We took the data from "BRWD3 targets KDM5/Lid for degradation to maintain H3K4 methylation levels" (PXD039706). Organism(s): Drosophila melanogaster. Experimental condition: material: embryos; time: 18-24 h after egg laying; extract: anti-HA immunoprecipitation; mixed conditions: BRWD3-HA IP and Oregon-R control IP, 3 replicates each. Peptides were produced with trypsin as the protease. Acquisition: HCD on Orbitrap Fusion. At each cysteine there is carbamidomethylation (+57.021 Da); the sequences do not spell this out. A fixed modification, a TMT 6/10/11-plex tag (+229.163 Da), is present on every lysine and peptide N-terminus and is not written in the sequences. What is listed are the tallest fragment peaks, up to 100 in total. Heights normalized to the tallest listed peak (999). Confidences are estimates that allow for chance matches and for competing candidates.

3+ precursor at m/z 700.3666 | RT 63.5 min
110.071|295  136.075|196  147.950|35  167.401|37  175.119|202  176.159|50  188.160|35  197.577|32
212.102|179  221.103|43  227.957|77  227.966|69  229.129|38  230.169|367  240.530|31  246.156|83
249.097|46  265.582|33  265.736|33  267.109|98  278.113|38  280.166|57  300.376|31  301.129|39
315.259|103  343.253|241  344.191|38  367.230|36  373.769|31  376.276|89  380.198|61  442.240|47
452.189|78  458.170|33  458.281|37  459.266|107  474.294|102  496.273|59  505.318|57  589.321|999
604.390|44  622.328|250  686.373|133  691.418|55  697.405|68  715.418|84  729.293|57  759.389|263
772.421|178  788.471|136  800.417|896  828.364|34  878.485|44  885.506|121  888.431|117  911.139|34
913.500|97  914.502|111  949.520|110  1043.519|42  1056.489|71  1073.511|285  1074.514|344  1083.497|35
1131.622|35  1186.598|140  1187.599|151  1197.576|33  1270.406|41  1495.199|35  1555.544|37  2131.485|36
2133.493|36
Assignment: IMDPNIIGQEHYNVAR
Confidence in the match: secure, 99%
Alternatives: none
Calculated monoisotopic mass: 2098.0832 Da
Error: -2.5 ppm
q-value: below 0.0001
Observed mass: 2098.078 Da
Order taken from the database: G8-Q9, N13-V14
Identified fragments:
110.071: H immonium
136.075: Y immonium
175.119: y1
212.102: int. PN
229.129: y2-NH3
230.169: whole tag
246.156: y2
249.097: int. EH-H2O
267.109: int. EH
278.113: int. YN
301.129: int. HY
315.259: a1
343.253: b1
380.198: y6++
442.240: y4-NH3
452.189: int. GQEH
458.170: int. MDPN
459.266: y4
474.294: b2
589.321: b3
622.328: y5
686.373: b4
759.389: y6
772.421: a5
800.417: b5
885.506: a6
888.431: y7
913.500: b6
914.502: b6 isotope
1056.489: y9-NH3
1073.511: y9
1074.514: y9 isotope
1186.598: y10
1187.599: y10 isotope